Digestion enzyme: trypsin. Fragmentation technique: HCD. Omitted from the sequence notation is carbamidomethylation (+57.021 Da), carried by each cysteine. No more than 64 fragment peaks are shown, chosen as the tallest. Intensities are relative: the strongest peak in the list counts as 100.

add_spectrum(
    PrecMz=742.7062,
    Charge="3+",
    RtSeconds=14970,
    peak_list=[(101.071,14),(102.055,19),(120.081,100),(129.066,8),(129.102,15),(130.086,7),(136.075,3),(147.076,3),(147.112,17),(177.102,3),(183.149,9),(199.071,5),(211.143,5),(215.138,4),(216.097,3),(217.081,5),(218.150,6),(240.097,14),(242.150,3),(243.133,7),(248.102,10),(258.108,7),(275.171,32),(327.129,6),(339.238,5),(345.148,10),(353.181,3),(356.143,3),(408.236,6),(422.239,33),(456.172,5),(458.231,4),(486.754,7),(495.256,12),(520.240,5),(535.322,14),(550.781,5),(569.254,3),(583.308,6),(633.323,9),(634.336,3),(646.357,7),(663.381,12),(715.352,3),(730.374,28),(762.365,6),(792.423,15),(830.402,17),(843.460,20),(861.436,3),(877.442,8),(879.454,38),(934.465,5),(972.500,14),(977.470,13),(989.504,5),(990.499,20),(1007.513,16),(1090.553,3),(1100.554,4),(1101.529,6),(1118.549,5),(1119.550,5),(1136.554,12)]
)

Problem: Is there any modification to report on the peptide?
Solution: Yes, it carries carbamylation on the N-terminus.

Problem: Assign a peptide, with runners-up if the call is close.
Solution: (+43.01)-GFPIKEDFLEQSEQLFGAK
How sure: 0.99

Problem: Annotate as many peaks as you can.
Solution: y1+ 147.112; y2+ 218.150; y3+ 275.171; y4+ 422.239; y5+ 535.322; y6+ 663.381; y7+ 792.423; y8+ 879.454; y9+ 1007.513; y10+ 1136.554; b2+ 248.102; b7+ 830.402; b8+ 977.470; b9+ 1090.553; y1-H2O+ 129.102; y1-NH3+ 130.086; y6-NH3+ 646.357; y8-H2O+ 861.436; y9-H2O+ 989.504; y9-H2O++ 495.256; y10-H2O+ 1118.549; internal-GA 129.066; internal-PI-CO 183.149; internal-SE-H2O 199.071; internal-PI 211.143; internal-LE-CO 215.138; internal-QS 216.097; internal-SE 217.081; internal-EQ-H2O 240.097; internal-QL 242.150; internal-LE 243.133; internal-EQ 258.108; internal-PIK 339.238; internal-KEDF 520.240; internal-PIKED 583.308; internal-PIKEDF 730.374; imm Q 101.071; imm E 102.055; imm F 120.081; y10-H2O+ isotope 1119.550

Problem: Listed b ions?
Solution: b2, b7, b8 and b9.

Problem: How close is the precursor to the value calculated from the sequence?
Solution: The m/z calculates to 742.7074, so the error is -1.7 ppm.

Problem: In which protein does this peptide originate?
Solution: Alpha-2-antiplasmin (SERPINF2, P08697), residues 171 to 189.

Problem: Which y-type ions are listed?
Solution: y1, y2, y3, y4, y5, y6, y7, y8, y9 and y10.